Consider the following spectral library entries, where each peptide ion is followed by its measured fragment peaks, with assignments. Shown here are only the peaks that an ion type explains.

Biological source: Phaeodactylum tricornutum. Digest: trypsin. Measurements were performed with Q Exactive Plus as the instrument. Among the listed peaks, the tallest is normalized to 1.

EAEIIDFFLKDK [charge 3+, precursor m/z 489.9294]
120.081: 1.00 (imm(F))
129.102: 0.61 (y1-H2O)
102.055: 0.59 (a1)
912.485: 0.54 (y7)
183.076: 0.52 (b2-H2O)
650.385: 0.48 (y5)
173.092: 0.43 (a2)
235.107: 0.39 (internal DF-CO)
797.452: 0.38 (y6)
262.139: 0.35 (y2)
390.235: 0.34 (y3)
215.139: 0.34 (internal EI-CO)
410.170: 0.34 (internal DFF)
503.318: 0.32 (y4)
199.180: 0.32 (internal II-CO)
229.119: 0.29 (internal ID)
263.103: 0.23 (internal DF)
201.087: 0.22 (b2)
1025.561: 0.19 (y8)
456.743: 0.19 (y7(2+))
399.230: 0.18 (y6(2+))
242.186: 0.16 (internal LK)
312.119: 0.16 (b3-H2O)
147.113: 0.16 (y1)
130.086: 0.15 (y1-NH3)
513.286: 0.15 (y8(2+))
201.123: 0.15 (internal ID-CO)
376.186: 0.13 (internal IDF)
243.134: 0.12 (internal EI)
372.224: 0.12 (y3-H2O)
504.278: 0.11 (y8-H2O(2+))
523.253: 0.10 (internal IDFF)
244.129: 0.05 (y2-H2O)
325.697: 0.05 (y5(2+))
330.129: 0.04 (b3)
357.214: 0.04 (internal LKD)
227.176: 0.04 (internal II)
342.200: 0.04 (internal IID)
408.224: 0.03 (internal FFL)
225.124: 0.03 (internal EI-H2O)
187.107: 0.02 (y3-NH3(2+))
Estimated probability: 99%